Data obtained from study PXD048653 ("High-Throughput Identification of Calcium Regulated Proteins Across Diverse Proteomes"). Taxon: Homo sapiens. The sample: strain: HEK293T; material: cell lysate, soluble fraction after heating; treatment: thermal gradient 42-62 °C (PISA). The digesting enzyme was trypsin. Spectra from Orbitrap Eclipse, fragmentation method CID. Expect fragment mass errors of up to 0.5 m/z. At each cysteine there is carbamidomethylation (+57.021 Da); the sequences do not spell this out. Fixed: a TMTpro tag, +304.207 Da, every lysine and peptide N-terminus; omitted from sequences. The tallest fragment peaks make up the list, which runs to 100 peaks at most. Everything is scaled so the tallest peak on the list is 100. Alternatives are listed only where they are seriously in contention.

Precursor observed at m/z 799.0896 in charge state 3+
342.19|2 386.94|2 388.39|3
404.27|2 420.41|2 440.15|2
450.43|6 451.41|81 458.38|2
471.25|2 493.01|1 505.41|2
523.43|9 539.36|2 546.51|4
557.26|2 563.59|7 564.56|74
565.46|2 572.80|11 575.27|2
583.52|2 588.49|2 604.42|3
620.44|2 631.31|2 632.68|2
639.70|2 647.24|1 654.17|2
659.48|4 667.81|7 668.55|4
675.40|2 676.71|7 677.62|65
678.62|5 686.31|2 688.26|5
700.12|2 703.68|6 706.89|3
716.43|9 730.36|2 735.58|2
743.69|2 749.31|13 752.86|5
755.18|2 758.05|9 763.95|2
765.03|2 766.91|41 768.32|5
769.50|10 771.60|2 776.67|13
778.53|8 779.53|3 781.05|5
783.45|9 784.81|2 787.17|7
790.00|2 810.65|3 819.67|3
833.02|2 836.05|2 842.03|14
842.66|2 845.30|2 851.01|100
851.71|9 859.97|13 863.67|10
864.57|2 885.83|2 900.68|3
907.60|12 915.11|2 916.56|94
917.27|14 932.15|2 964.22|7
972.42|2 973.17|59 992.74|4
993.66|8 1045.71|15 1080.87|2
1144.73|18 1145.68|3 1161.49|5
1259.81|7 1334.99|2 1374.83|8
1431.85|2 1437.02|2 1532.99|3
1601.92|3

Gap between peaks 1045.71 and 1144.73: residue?
The step is 99.02; valine (V) has residue mass 99.07 and matches it.

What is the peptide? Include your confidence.
* DYGEFEVDDGTSVLLK - 0.99

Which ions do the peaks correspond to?
b(1) 420.41
y(1) 451.41
b(6)²⁺ 523.43
y(2)-H2O 546.51
y(2) 564.56
b(7)²⁺ 572.80
y(3) 677.62
y(3) M+1 678.62
b(10)²⁺ 716.43
b(11)-H2O²⁺ 758.05
b(11)²⁺ 766.91
b(4) 769.50
y(4) 776.67
b(12)²⁺ 810.65
b(13)-H2O²⁺ 851.01
b(13)²⁺ 859.97
y(5) 863.67
y(5) M+1 864.57
b(5) or b(14)²⁺ 916.56
b(15)-H2O²⁺ 964.22
b(15)²⁺ 973.17
b(6) 1045.71
b(7) 1144.73
b(7) M+1 1145.68
b(8) 1259.81
b(9) 1374.83
b(10) 1431.85

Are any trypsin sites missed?
Missed cleavages: none.

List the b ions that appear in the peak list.
b1, b4, b6, b7, b8, b9, b10, b11, b12, b13 and b15.